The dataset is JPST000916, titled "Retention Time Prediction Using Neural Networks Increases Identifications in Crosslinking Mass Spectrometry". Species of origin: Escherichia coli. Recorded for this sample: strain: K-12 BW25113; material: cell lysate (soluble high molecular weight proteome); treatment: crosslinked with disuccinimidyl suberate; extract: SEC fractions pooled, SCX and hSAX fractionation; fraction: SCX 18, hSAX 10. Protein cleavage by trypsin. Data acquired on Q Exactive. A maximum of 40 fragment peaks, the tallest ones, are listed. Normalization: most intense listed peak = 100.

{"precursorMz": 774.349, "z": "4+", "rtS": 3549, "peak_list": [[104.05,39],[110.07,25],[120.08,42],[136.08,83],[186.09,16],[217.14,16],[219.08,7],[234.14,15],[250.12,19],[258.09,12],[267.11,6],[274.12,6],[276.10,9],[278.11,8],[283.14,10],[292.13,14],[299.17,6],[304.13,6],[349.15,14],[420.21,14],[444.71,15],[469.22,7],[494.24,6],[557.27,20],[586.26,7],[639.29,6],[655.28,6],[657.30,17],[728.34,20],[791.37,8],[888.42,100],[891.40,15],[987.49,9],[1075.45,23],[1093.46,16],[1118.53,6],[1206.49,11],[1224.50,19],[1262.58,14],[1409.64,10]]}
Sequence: AFEHTAAYDSMIANYFGSMVPAYHGESK [0.99]
Modifications: none
Chemical formula: C139H196N34O43S2
Calculated monoisotopic mass: 3093.3637 Da
Cleavages seen: 15 of 27
Protein: Bifunctional purine biosynthesis protein PurH (purH, Q8X611)
Species: Escherichia coli
Order not fixed by the main ion series: A1-T5, D9-S10, I12-Y15, G17-S18, A22-Y23, G25-E26, S27-K28
Peak identities: imm. M (104.05), imm. H (110.07), imm. F (120.08), imm. Y (136.08), int AN (186.09), int SM (219.08), y2 (234.14), int NY-CO (250.12), int GSM-H2O (258.09), int EH (267.11), int FGS-H2O (274.12), int GSM (276.10), int NY (278.11), int FGS (292.13), int IAN (299.17), int ANY (349.15), y4 (420.21), y8 2+ (444.71), int PAYH (469.22), y9 2+ (494.24), y5 (557.27), b5 (586.26), b6-H2O (639.29), int PAYHGE (655.28), b6 (657.30), b7 (728.34), y7 (791.37), y8 (888.42), b8 (891.40), y9 (987.49), b10-H2O (1075.45), b10 (1093.46), y10 (1118.53), b11-H2O (1206.49), b11 (1224.50), y12 (1262.58), y13 (1409.64)